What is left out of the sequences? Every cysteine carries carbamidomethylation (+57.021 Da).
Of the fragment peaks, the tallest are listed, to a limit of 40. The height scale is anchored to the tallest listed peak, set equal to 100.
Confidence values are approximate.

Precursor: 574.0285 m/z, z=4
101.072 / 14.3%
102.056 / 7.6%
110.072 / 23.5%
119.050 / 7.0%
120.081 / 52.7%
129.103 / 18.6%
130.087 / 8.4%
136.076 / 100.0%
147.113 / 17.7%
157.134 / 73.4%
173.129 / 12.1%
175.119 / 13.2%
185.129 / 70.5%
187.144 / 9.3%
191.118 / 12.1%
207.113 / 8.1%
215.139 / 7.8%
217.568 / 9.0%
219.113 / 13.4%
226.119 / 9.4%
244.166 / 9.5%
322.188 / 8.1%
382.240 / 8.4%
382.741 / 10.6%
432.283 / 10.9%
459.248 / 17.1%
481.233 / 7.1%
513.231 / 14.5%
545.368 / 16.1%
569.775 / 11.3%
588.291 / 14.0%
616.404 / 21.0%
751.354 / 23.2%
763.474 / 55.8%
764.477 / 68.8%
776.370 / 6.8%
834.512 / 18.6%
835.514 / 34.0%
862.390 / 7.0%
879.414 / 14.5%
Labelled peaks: 175.119 y1; 322.188 y2; 459.248 y3; 588.291 y4; 751.354 y5; 879.414 y6; 862.390 y6-NH3; 569.775 parent-NH3⁴⁺; 101.072 immonium Q; 102.056 immonium E; 110.072 immonium H; 120.081 immonium F; 136.076 immonium Y
Call: YPQCLHM[Oxidation]LELLQYEHFR (90%)
Mods: oxidation on M7
Calculated monoisotopic mass: 2292.0820 Da
Mass error: +1.3 ppm
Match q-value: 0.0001
Protein match: Mediator of RNA polymerase II transcription subunit 31 (MED31, Q9Y3C7)
Position in protein: 69-85
Precursor neutral mass: 2292.085 Da
Order not fixed by the main ion series: Y1-L11

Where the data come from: Material from Homo sapiens was analysed. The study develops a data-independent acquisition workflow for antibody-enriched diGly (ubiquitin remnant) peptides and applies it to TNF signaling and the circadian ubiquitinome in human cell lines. Digested with trypsin. Acquisition details: instrument Q Exactive, fragmentation HCD.